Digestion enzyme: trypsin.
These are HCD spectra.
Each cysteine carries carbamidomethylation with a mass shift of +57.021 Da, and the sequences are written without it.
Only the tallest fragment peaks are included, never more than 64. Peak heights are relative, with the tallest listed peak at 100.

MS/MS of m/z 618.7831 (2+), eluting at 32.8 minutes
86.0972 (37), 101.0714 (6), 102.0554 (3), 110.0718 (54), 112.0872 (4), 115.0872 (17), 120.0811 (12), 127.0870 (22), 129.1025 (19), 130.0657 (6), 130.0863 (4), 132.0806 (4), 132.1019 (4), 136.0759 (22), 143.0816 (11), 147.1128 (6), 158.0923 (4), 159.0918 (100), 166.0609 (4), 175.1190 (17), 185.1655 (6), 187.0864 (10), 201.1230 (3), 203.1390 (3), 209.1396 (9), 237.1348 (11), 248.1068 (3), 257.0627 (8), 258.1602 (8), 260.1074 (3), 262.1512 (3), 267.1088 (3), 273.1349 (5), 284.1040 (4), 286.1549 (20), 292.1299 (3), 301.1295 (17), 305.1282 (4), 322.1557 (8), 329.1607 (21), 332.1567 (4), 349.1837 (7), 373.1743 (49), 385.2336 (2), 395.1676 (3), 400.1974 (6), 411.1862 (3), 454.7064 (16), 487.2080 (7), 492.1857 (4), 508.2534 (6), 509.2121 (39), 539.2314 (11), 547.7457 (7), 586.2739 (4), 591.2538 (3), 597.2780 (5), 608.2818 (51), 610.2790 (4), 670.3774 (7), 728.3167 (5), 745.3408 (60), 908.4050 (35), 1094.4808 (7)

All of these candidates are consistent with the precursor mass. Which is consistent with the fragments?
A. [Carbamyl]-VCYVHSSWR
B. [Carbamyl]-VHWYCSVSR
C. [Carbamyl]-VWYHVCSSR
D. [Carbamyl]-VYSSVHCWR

Candidate C, [Carbamyl]-VWYHVCSSR. Matched b and y ion counts: 5 for A, 7 for B, 13 for C and 4 for D.

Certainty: almost certain, 99%
Peak assignments: y1 = 175.12, y2 = 262.15, y3 = 349.18, y4 = 509.21, y5 = 608.28, y6 = 745.34, y6++ = 373.17, y7 = 908.41, y7++ = 454.71, y8 = 1094.48, y8++ = 547.75, b1 = 143.08, b2 = 329.16, y1-NH3 = 158.09, y3-NH3 = 332.16, y4-NH3 = 492.19, y5-NH3 = 591.25, y6-NH3 = 728.32, y8-NH3++ = 539.23, a1 = 115.09, internal-HV-CO = 209.14, internal-HV = 237.13, internal-VC = 260.11, internal-YH-CO = 273.13, internal-YH = 301.13, internal-YHV = 400.20, internal-WYH = 487.21, internal-WYHV = 586.27, immonium H = 110.07, immonium R-NH3 = 112.09, immonium Y = 136.08, immonium W = 159.09